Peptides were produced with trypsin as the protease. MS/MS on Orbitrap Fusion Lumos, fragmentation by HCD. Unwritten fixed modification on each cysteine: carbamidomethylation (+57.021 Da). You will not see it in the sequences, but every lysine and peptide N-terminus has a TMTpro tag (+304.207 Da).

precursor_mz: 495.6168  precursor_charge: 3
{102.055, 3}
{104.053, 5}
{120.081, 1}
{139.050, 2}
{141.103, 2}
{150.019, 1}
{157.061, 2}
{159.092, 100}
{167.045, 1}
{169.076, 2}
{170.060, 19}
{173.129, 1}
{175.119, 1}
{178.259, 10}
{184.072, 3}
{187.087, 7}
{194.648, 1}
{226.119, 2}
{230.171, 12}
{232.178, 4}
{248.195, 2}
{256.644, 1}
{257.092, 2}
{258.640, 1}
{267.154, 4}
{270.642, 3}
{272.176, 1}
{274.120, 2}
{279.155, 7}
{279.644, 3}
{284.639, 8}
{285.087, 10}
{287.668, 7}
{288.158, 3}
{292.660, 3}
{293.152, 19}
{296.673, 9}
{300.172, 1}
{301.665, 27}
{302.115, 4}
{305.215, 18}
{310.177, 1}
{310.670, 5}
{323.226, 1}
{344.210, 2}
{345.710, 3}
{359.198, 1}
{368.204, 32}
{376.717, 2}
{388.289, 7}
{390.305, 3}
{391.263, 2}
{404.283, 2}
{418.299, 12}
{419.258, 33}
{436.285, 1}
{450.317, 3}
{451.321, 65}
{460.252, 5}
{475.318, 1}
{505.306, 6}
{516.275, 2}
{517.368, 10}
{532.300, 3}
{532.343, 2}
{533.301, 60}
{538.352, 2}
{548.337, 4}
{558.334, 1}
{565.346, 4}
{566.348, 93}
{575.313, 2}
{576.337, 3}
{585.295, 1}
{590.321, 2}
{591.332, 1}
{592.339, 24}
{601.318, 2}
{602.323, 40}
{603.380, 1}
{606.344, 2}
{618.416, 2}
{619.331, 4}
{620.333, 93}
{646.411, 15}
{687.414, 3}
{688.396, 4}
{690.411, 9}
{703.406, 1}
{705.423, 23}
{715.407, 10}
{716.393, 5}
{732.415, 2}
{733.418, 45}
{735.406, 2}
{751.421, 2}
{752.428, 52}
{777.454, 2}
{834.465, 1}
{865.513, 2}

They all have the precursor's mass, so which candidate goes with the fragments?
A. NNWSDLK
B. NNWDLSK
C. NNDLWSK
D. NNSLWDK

D, peptide NNSLWDK.

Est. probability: 99%
Labelled peaks: 451.321 y1 | 566.348 y2 | 752.428 y3 | 376.717 y3^2+ | 865.513 y4 | 419.258 b1 | 533.301 b2 | 620.333 b3 | 733.418 b4 | 548.337 y2-18 | 735.406 y3-17 | 368.204 y3-17^2+ | 516.275 b2-17 | 602.323 b3-18 | 715.407 b4-18 | 716.393 b4-17 | 391.263 a1 | 505.306 a2 | 592.339 a3 | 705.423 a4 | 272.176 int. LW-28 | 274.120 int. WD-28 | 300.172 int. LW | 302.115 int. WD | 159.092 immonium W | 305.215 tag ion